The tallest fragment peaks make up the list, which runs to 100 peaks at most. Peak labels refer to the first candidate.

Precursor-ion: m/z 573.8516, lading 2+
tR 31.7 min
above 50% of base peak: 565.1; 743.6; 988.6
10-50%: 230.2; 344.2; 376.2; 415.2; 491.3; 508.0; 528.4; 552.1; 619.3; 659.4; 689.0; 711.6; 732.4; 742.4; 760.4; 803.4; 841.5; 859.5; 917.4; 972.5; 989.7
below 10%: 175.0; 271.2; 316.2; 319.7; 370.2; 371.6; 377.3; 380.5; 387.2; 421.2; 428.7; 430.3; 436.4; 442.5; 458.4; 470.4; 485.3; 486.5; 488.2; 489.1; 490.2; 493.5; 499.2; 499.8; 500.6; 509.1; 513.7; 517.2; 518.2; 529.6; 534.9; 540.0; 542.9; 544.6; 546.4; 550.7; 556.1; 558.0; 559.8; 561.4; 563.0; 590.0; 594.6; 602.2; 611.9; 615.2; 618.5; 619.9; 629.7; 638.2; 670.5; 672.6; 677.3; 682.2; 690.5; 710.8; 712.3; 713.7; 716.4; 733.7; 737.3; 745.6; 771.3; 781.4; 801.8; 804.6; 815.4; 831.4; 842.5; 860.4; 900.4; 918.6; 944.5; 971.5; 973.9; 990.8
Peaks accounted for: {"y1": 175.0, "y4": 488.2, "y5": 619.3, "y6": 732.4, "y7": 803.4, "b1": 344.2, "b2": 415.2, "b3": 528.4, "b4": 659.4, "b5": 760.4, "b6": 859.5, "b7": 972.5, "y2-NH3": 271.2, "y3-NH3": 370.2, "b5-H2O": 742.4, "b6-H2O": 841.5, "a1": 316.2, "precursor-H2O++": 565.1, "b3 isotope": 529.6, "y7 isotope": 804.6, "b6 isotope": 860.4}
Peptide candidates:
  (+229.16)-NAIMTVLR: confident, 99%
Monoisotopic mass: 1145.6794 Da; Mass error: +8.1 ppm; Source protein: Pyruvate dehydrogenase E1 component (aceE, P0AFG9); Position in protein: 89-96

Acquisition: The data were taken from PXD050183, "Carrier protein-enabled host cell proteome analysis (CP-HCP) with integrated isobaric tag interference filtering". Sample source (organism): Escherichia coli. The sample: strain: DH5-alpha; material: cell lysate digest; medium: LB broth. Peptides were produced with trypsin as the protease. Spectra from Orbitrap Fusion, fragmentation method CID. Fragment m/z values are accurate only to about 0.5.